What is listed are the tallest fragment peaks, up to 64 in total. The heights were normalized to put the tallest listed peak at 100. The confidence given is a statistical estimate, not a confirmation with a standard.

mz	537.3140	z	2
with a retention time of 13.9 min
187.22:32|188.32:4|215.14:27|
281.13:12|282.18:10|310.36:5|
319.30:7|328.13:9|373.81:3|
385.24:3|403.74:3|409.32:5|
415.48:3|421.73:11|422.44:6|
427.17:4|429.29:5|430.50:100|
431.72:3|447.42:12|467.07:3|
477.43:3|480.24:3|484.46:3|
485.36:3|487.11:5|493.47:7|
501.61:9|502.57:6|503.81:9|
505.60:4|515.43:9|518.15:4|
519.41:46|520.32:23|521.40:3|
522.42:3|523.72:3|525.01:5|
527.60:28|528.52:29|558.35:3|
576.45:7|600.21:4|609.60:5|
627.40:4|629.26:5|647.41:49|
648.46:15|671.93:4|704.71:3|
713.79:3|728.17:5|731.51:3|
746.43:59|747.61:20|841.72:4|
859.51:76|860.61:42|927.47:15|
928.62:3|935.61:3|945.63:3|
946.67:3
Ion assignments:
mz,ion
319.30,y3 +GDK
447.42,y4 +K
576.45,y5 +E
647.41,y6 +A
746.43,y7 +V
859.51,y8 +I
430.50,y8^2+
215.14,b2 +TI
328.13,b3 +I
427.17,b4 +V
627.40,b6 +AE
927.47,b9 +KGD
429.29,y4-18
558.35,y5-18
629.26,y6-18
310.36,b3-18
409.32,b4-18
480.24,b5-18
187.22,a2
528.52,prec-18^2+
648.46,y6 isotope
747.61,y7 isotope
860.61,y8 isotope
928.62,b9 isotope
Candidate sequences:
  TIIVAEKGDK (99%)
Mods: none; Calculated mass: 1072.6128 Da; Error: +0.6 ppm; Bond coverage: 7 of 9; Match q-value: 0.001

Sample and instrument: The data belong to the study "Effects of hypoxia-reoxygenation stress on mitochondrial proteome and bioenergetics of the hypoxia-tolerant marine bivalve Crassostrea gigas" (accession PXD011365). Sample: Magallana gigas. Sample conditions: material: gill mitochondria. The enzyme used for digestion was trypsin. How were the ions fragmented? By CID. MS2 resolution: low (0.5 m/z tolerance).